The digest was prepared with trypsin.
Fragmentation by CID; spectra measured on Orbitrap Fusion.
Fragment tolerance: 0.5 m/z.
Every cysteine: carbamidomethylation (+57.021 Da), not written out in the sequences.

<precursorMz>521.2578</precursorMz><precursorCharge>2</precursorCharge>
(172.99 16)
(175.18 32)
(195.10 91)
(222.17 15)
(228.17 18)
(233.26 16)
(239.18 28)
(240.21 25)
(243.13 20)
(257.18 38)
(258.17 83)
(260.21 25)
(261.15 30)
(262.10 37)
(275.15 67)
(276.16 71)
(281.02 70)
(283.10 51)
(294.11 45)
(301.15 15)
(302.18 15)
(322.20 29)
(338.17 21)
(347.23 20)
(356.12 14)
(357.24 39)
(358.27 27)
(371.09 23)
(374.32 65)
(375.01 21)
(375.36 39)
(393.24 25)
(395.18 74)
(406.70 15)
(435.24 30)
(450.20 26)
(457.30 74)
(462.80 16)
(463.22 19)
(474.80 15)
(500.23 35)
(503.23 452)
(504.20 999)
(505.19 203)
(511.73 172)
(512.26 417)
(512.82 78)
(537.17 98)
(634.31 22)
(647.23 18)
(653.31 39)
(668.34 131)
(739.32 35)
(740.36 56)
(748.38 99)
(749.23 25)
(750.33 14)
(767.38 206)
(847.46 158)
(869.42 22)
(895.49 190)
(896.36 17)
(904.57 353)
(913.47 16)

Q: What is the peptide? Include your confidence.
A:
#1 HGVNEMVQK (99%)

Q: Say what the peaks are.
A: {"275.15": "y2", "374.32": "y3", "634.31": "y5", "748.38": "y6", "847.46": "y7", "904.57": "y8", "195.10": "b2", "294.11": "b3", "537.17": "b5", "668.34": "b6", "767.38": "b7", "895.49": "b8", "257.18": "y2-H2O", "258.17": "y2-NH3", "357.24": "y3-NH3", "276.16": "b3-H2O", "512.26": "precursor-H2O²⁺", "896.36": "b8 13C"}

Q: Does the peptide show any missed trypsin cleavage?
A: No.

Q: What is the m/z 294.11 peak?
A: m/z: 294.11 | Ion: b3 | Description: the first 3 residues (HGV), charge 1+

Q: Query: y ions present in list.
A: y2, y3, y5, y6, y7 and y8.

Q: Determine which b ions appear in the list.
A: b2, b3, b5, b6, b7 and b8.